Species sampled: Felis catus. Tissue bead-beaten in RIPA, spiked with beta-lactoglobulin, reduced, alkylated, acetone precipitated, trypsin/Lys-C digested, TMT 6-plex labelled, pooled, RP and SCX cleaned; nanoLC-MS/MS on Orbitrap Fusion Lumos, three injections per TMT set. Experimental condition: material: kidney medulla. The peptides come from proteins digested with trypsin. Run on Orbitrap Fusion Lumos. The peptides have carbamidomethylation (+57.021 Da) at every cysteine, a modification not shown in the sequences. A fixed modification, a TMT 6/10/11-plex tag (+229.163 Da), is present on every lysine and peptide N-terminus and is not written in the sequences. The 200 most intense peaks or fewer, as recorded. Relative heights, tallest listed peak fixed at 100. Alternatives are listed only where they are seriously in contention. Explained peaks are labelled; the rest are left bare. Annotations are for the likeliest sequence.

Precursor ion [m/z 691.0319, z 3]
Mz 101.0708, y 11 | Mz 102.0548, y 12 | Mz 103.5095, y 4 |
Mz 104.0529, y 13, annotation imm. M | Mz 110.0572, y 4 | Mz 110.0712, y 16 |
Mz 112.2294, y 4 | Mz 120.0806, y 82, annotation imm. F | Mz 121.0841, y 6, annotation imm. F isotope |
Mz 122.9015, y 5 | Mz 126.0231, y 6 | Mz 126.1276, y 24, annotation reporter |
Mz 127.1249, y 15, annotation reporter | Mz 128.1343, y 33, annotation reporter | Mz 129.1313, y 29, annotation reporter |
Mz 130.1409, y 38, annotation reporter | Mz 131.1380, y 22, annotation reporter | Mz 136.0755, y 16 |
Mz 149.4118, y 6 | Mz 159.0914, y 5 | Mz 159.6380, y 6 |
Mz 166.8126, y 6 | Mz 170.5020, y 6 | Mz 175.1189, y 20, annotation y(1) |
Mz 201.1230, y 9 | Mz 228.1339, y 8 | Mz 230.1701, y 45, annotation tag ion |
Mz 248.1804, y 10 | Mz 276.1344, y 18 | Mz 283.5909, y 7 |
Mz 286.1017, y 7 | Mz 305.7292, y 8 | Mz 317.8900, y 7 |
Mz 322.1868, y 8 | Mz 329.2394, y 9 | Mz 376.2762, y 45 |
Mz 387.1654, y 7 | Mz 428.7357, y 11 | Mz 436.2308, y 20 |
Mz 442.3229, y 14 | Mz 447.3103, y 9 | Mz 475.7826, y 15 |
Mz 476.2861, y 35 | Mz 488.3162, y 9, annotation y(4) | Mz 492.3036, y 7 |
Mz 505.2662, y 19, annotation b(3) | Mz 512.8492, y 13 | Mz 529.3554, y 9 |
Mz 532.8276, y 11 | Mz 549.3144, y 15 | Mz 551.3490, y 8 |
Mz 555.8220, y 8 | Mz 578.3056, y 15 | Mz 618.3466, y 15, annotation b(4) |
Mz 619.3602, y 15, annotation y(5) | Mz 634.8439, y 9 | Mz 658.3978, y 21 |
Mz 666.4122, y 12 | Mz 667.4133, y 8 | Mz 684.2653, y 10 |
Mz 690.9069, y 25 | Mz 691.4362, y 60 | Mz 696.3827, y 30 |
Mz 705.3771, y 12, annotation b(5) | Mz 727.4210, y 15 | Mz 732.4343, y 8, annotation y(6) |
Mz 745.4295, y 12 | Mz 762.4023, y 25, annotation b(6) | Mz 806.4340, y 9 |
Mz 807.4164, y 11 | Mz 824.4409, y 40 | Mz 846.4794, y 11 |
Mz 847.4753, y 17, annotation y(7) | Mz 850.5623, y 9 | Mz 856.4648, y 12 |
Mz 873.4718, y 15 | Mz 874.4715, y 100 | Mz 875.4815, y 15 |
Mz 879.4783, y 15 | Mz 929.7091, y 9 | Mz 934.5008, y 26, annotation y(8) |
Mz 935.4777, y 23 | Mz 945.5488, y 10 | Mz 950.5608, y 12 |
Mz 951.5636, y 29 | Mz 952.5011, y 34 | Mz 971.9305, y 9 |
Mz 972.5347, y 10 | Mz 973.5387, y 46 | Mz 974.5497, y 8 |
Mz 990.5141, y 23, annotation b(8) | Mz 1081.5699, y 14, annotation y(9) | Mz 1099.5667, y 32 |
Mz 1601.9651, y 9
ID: SGMISGLDFSDIMVTIR (99%)
Elemental formula: C87[13C]4H152N21[15N]O28S2
Explained intensity: 31%
Bond coverage: 11 of 16
Species: Felis catus
Neutral mass: 2070.074 Da